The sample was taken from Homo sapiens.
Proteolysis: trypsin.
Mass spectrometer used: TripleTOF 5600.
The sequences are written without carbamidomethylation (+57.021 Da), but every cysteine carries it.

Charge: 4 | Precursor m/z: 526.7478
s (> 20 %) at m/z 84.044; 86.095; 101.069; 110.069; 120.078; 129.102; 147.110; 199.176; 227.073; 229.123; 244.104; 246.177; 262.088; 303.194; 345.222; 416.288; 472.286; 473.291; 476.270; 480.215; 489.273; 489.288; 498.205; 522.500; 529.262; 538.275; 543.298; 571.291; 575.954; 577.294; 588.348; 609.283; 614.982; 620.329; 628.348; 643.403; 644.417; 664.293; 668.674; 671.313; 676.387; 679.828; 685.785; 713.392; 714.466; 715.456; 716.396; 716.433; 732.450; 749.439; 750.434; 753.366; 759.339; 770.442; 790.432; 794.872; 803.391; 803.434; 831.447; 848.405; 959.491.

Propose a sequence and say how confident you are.
TCVHTFFDHQDQVWGVK - very high

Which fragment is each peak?
m/z 84.044: Q-NH3 immonium
m/z 101.069: Q immonium
m/z 110.069: H immonium
m/z 120.078: F immonium
m/z 129.102: y1-H2O
m/z 147.110: y1
m/z 246.177: y2
m/z 262.088: b2
m/z 489.288: y4
m/z 498.205: b4
m/z 522.500: parent-NH3^4+
m/z 588.348: y5
m/z 671.313: y11-NH3^2+
m/z 679.828: y11^2+
m/z 685.785: b11-H2O^2+
m/z 716.396: y6
m/z 753.366: y12^2+
m/z 794.872: y13-H2O^2+
m/z 831.447: y7
m/z 959.491: y8

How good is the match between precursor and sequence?
The expected m/z is 526.7481, making the error -0.5 ppm.

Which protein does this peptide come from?
Superkiller complex protein 8 (SKIC8, Q9GZS3), residues 265 to 281.